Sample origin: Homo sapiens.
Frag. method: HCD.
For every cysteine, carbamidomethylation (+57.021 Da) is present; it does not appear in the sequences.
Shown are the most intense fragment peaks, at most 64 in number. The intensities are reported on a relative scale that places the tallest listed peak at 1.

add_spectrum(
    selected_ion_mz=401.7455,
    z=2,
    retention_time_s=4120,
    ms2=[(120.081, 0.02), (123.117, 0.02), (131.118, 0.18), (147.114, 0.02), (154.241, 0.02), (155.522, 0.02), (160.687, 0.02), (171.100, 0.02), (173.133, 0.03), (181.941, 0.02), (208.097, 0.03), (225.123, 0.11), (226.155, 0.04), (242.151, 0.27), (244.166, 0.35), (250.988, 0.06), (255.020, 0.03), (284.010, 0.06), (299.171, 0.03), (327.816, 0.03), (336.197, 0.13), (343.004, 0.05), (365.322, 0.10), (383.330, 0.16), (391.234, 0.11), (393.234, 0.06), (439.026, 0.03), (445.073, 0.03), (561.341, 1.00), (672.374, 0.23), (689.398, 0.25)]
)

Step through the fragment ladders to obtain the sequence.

A neutral mass of 801.476 Da follows from the precursor at m/z 401.7455 with charge 2+.

Here is the y series, read from the C-terminus and starting from water plus a proton (19.018):
y1 147.114: +128.096 = K
y2 244.166: +97.052 = P
y3 391.234: +147.068 = F
y5 561.341: +170.107 = perhaps A + V, or G + L/I (order unknown)
y6 689.398: +128.057 = Q
What is left from the last y ion to MH+: 113.09 = L/I

From the N-terminus, the b series, with one proton (1.007) as its origin:
b2 242.151: +241.144 = perhaps L/I + Q (order unknown)
b3 299.171: +57.020 = G

b 299.171 plus y 391.234 differs from the neutral mass plus two protons by 113.09 = L/I

The peptide in the match is LQGIFPK, at 801.475 Da by calculation. Note that the steps do not separate L from I.

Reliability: 0.99
Annotation:
y1 +K 147.114
y2 +P 244.166
y3 +F 391.234
y5 +GI 561.341
y6 +Q 689.398
b2 +LQ 242.151
b3 +G 299.171
y2-H2O 226.155
y6-NH3 672.374
b2-NH3 225.123
precursor-NH3 2+ 393.234
imm. F 120.081